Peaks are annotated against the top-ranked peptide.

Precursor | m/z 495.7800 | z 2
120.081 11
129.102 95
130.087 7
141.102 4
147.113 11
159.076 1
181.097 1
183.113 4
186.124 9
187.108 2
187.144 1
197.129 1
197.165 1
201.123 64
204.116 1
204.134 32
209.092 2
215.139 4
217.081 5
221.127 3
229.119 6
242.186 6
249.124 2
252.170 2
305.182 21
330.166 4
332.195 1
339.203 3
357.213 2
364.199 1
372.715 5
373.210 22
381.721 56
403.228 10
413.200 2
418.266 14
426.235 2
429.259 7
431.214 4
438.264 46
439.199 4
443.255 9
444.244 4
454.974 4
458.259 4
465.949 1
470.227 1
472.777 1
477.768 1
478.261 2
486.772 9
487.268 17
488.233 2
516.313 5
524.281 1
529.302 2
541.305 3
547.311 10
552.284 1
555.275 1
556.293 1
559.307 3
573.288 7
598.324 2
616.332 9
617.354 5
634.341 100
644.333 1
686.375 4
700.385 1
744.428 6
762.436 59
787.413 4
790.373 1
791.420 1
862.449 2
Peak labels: y1 147.113 | y2 204.134 | y3 305.182 | y4 418.266 | y5 547.311 | y6 634.341 | y7 762.436 | y7 2+ 381.721 | y8 2+ 438.264 | b2 229.119 | b3 357.213 | b4 444.244 | b5 573.288 | b6 686.375 | b7 787.413 | y1-H2O 129.102 | y1-NH3 130.087 | y2-H2O 186.124 | y2-NH3 187.108 | y5-H2O 529.302 | y6-H2O 616.332 | y7-H2O 744.428 | y7-H2O 2+ 372.715 | y7-NH3 2+ 373.210 | y8-H2O 2+ 429.259 | b3-H2O 339.203 | b4-H2O 426.235 | b5-H2O 555.275 | a2 201.123 | precursor-H2O 2+ 486.772 | precursor-NH3 2+ 487.268 | int TG 159.076 | int LT-CO 187.144 | int LT-H2O 197.129 | int LT 215.139 | int SE 217.081 | int LK 242.186 | int SEL 330.166 | int SELT 431.214 | int LKSE 458.259
Likeliest peptide: DLKSELTGK - fairly confident, 90%
Mods: none
Molecular formula: C42H75N11O16
Mass error: +6.2 ppm
Intensity explained: 87%

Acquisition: The sample was prepared from Homo sapiens. The fragmentation method was HCD.